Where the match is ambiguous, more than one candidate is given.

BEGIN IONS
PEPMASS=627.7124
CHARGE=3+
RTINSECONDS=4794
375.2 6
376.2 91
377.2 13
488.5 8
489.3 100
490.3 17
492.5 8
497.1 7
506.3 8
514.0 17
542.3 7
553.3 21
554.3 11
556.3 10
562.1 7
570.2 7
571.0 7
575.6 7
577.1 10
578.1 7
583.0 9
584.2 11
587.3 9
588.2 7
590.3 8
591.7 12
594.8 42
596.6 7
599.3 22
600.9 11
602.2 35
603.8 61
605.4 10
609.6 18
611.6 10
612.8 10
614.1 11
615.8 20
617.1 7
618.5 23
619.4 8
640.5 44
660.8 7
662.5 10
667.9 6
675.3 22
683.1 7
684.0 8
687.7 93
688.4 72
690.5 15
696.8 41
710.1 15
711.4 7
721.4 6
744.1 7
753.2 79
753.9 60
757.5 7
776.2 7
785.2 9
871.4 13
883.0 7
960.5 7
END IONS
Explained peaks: y1 at 376.2; y2 at 489.3; y3 at 675.3; y8^2+ at 591.7; y9^2+ at 640.5; b4 at 602.2; b9^2+ at 553.3; b10^2+ at 603.8; b11^2+ at 696.8; b12^2+ at 753.2; y5-H2O at 871.4; b4-H2O at 584.2; b10-H2O^2+ at 594.8; b11-H2O^2+ at 687.7; y1 M+1 at 377.2; y2 M+1 at 490.3
Putative peptide: (tmt)-SDAVPPPVITWLK(tmt) (almost certain, 99%)
Chemical formula: C84[13C]8H147N17[15N]2O22 | Mass error: -1.2 ppm | Backbone bonds with an ion: 6 of 12 | Observed mass: 1880.115 Da | Residues the ladder does not order: S1-V4, P6-I9

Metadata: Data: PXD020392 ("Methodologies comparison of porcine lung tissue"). This sample is of Sus scrofa domesticus origin. Experimental condition: material: lung tissue; tmt mix: control and hydrogen sulfide inhalation lung samples; fraction: fraction 4. Digestion protease: trypsin. Instrument used: Orbitrap Fusion Lumos. Fragmentation used: CID. Fragment tolerance: 0.5 m/z.